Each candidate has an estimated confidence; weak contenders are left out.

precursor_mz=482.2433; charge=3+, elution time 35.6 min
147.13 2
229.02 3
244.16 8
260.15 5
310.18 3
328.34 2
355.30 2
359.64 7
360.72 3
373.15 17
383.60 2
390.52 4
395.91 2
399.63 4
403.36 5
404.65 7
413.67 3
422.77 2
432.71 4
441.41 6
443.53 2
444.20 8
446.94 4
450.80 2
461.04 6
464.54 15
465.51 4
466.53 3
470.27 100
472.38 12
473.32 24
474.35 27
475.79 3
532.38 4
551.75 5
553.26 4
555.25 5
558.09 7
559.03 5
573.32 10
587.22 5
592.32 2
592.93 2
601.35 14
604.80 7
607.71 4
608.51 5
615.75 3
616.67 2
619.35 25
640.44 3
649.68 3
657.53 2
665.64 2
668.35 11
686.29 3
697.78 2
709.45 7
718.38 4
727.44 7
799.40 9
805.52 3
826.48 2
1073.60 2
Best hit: KFNYSSVM(ox)EVPK [99%]
PTMs: oxidation on M8 | Chemical formula: C65H101N15O20S | Precursor mass error: +0.9 ppm | Matched intensity: 24% | Backbone bonds with an ion: 7 of 11 | From protein: Large ribosomal subunit protein uL5 (rplE, A6QJ80) | Location: 19-30 | Taxon: Staphylococcus aureus | Residues the ladder does not order: K1-Y4, E9-V10
Ion assignments:
- y1, 147.13
- y2, 244.16
- y4, 472.38
- y5, 619.35
- y6, 718.38
- y7, 805.52
- y7^2, 403.36
- y8^2, 446.94
- b4, 553.26
- b5, 640.44
- b6, 727.44
- b7, 826.48
- b3-NH3, 373.15
- b10^2 or y5-H2O, 601.35

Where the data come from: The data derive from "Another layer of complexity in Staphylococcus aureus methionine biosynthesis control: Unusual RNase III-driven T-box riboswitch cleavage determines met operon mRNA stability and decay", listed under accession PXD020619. The sample originates from Staphylococcus aureus subsp. aureus str. Newman. The sample: strain: Newman; material: cells; medium: chemically defined medium without methionine; treatment: methionine addition after methionine deprivation; dose: 10 mM methionine; time: 60 min after methionine addition; method: Orbitrap Elite, label-free. Digest: trypsin. Note that fragmentation was by CID. MS2 resolution: low (0.5 m/z tolerance).